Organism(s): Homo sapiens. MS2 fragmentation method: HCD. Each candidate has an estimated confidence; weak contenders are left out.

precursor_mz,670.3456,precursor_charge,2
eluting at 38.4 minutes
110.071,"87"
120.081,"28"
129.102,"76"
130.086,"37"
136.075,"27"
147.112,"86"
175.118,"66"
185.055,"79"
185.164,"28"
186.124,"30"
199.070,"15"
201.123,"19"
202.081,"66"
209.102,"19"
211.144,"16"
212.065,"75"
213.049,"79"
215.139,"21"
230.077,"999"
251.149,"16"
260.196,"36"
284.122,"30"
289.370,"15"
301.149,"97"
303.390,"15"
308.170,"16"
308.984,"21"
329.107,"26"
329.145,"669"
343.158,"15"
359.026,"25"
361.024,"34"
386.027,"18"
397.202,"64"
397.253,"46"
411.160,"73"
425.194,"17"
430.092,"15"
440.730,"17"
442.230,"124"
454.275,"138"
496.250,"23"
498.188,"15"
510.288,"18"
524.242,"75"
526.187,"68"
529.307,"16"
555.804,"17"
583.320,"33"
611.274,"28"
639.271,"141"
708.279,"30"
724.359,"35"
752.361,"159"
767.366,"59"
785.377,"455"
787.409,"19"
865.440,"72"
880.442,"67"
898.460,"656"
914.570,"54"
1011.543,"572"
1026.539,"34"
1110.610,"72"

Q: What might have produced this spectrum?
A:
1. DNVLLDSEGHIK (confidence 99%)

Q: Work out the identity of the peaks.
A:
ion	m/z
y1	147.112
y2	260.196
y3	397.253
y4	454.275
y5	583.320
y7	785.377
y8	898.460
y9	1011.543
y10	1110.610
y10 2+	555.804
b2	230.077
b3	329.145
b4	442.230
y1-H2O	129.102
y1-NH3	130.086
y7-H2O	767.366
y8-H2O	880.442
y8-H2O 2+	440.730
b2-H2O	212.065
b2-NH3	213.049
a2	202.081
a3	301.149
internal HI	251.149
internal GHI	308.170
internal SEGH	411.160
H immonium	110.071